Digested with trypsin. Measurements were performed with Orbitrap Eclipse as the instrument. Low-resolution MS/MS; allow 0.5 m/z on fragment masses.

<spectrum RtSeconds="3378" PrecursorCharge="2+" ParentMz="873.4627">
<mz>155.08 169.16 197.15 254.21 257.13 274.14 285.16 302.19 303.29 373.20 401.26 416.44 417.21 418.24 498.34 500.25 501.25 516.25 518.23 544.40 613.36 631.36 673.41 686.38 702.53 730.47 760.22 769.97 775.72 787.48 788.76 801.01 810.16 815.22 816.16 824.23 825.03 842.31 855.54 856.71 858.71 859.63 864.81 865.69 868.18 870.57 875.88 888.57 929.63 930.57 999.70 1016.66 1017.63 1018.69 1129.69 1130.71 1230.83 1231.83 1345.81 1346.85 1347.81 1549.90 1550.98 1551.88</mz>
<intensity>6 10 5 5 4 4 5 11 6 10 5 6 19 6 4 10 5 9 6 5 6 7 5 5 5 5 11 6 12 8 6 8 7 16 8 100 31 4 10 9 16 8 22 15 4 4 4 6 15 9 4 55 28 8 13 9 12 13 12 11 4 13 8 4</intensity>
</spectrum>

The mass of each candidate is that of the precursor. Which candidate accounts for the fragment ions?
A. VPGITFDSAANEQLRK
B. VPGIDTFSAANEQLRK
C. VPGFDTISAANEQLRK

C, peptide VPGFDTISAANEQLRK. Matching b and y ions: 15 for A, 15 for B and 20 for C.

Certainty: 99%
Peak identities:
m/z 169.16: a2
m/z 197.15: b2
m/z 254.21: b3
m/z 303.29: y2
m/z 373.20: a4
m/z 401.26: b4
m/z 416.44: y3
m/z 498.34: b5-H2O
m/z 516.25: b5
m/z 544.40: y4
m/z 702.53: a7
m/z 730.47: b7
m/z 775.72: y14++
m/z 787.48: y6
m/z 815.22: y15-H2O++
m/z 824.23: y15++
m/z 858.71: y7
m/z 859.63: y7 13C
m/z 864.81: prec-H2O++
m/z 870.57: b9-H2O
m/z 888.57: b9
m/z 929.63: y8
m/z 930.57: y8 13C
m/z 999.70: y9-NH3
m/z 1016.66: y9
m/z 1017.63: y9 13C
m/z 1129.69: y10
m/z 1130.71: y10 13C
m/z 1230.83: y11
m/z 1345.81: y12
m/z 1346.85: y12 13C
m/z 1549.90: y14
m/z 1550.98: y14 13C